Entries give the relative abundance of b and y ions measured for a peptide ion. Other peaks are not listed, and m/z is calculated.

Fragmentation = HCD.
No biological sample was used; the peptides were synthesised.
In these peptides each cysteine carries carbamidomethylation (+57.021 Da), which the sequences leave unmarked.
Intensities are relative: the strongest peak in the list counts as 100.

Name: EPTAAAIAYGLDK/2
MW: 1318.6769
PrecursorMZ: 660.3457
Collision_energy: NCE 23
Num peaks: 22
147.113 4 y1+
227.103 4 b2+
262.140 14 y2+
328.150 3 b3+
375.224 4 y3+
399.187 5 b4+
432.245 30 y4+
461.256 1 y9++
470.225 7 b5+
496.774 2 y10++
541.262 6 b6+
547.298 12 y11++
595.309 35 y5+
595.824 16 y12++
654.346 4 b7+
666.346 100 y6+
725.383 2 b8+
779.430 68 y7+
850.467 98 y8+
921.504 56 y9+
992.541 13 y10+
1093.589 11 y11+

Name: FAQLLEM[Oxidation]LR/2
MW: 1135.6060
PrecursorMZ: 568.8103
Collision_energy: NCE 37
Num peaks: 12
175.119 31 y1+
219.113 53 b2+
288.203 16 y2+
339.186 7 y5++
347.171 57 b3+
435.238 29 y3+
460.255 7 b4+
564.281 75 y4+
677.365 100 y5+
790.449 71 y6+
918.508 20 y7+
989.545 11 y8+

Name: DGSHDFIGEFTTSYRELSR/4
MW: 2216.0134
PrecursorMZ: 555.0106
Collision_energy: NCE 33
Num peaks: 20
175.119 18 y1+
262.151 2 y2+
375.235 5 y3+
397.147 8 b4+
412.225 2 y6++
455.741 17 y7++
504.278 2 y4+
506.265 48 y8++
512.174 24 b5+
553.233 3 b10++
556.788 85 y9++
630.323 100 y10++
659.242 47 b6+
694.844 26 y11++
723.355 100 y12++
772.326 15 b7+
779.897 2 y13++
829.348 15 b8+
853.431 3 y14++
958.390 15 b9+

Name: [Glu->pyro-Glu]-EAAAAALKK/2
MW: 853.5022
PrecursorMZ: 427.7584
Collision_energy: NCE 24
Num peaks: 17
147.113 31 y1+
183.076 8 b2+
254.114 32 b3+
265.687 3 y5++
275.208 21 y2+
301.205 32 y6++
325.151 73 b4+
336.724 64 y7++
372.242 7 y8++
388.292 26 y3+
396.188 47 b5+
459.329 76 y4+
467.225 48 b6+
530.366 100 y5+
580.309 10 b7+
601.403 36 y6+
672.440 12 y7+

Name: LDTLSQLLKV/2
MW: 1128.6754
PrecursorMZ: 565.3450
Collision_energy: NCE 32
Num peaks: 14
118.086 10 y1+
229.118 94 b2+
246.181 93 y2+
330.166 52 b3+
359.265 23 y3+
472.349 13 y4+
530.282 6 b5+
600.408 8 y5+
658.341 23 b6+
687.440 100 y6+
771.425 21 b7+
800.524 35 y7+
901.572 95 y8+
1016.599 66 y9+

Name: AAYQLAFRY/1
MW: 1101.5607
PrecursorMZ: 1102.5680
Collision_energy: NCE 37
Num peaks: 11
143.081 12 b2+
306.145 91 b3+
338.182 26 y2+
434.203 100 b4+
485.251 16 y3+
547.287 55 b5+
556.288 18 y4+
618.325 23 b6+
669.372 12 y5+
797.430 13 y6+
921.494 20 b8+

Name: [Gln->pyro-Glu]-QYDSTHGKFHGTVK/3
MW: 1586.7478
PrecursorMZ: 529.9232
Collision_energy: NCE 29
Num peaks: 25
147.113 53 y1+
246.181 8 y2+
271.158 20 y5++
275.103 39 b2+
344.692 21 y6++
390.130 30 b3+
404.250 25 y4+
408.740 6 y7++
437.251 47 y8++
477.162 9 b4+
505.780 79 y9++
541.309 25 y5+
556.304 44 y10++
592.760 30 b10++
599.820 92 y11++
621.270 4 b11++
657.333 100 y12++
671.794 36 b12++
688.378 20 y6+
715.268 14 b6+
721.328 72 b13++
772.290 5 b7+
873.494 15 y8+
900.385 10 b8+
1047.453 4 b9+

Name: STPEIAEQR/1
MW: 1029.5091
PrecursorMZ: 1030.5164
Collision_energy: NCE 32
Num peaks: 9
175.119 57 y1+
303.178 100 y2+
415.182 34 b4+
432.220 10 y3+
503.257 12 y4+
528.266 11 b5+
599.304 19 b6+
616.341 71 y5+
842.437 31 y7+

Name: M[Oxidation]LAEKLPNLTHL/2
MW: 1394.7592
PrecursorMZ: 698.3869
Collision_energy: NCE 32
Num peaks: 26
132.102 1 y1+
261.127 51 b2+
269.161 90 y2+
332.164 38 b3+
370.208 22 y3+
457.244 4 b8++
461.206 15 b4+
483.293 8 y4+
513.786 2 b9++
532.809 3 y9++
564.310 4 b10++
568.327 9 y10++
589.301 9 b5+
597.336 5 y5+
624.869 4 y11++
632.840 9 b11++
694.388 100 y6+
702.385 29 b6+
807.472 33 y7+
913.481 6 b8+
935.567 26 y8+
1026.565 8 b9+
1064.610 29 y9+
1127.613 18 b10+
1135.647 37 y10+
1248.731 3 y11+